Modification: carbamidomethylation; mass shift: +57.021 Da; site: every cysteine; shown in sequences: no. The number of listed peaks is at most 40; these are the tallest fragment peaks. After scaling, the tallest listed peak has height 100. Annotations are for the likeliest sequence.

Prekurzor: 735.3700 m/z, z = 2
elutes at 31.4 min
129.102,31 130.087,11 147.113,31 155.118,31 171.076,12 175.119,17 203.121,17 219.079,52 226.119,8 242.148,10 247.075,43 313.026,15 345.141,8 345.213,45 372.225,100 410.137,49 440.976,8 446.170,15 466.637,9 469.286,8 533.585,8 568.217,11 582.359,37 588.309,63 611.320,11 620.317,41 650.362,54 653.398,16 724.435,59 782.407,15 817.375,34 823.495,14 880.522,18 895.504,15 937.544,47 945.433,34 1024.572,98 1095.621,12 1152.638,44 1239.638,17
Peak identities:
* 147.113 = y_1
* 372.225 = y_3
* 582.359 = y_5
* 653.398 = y_6
* 724.435 = y_7
* 823.495 = y_8
* 880.522 = y_9
* 937.544 = y_10
* 1024.572 = y_11
* 1095.621 = y_12
* 1152.638 = y_13
* 247.075 = b_2
* 446.170 = b_5
* 129.102 = y_1-H2O
* 130.087 = y_1-NH3
* 219.079 = a_2
* 226.119 = internal PQ
* 242.148 = internal VAA
First choice: DMAGASGGVAAPLPQK - 90%
Chemical formula: C62H104N18O21S
Monoisotopic mass: 1468.7344 Da
Protein's organism: Homo sapiens
Measured neutral mass: 1468.725 Da

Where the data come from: The origin of the sample is Homo sapiens. Protein digestion was performed with trypsin. The spectra were recorded with HCD fragmentation.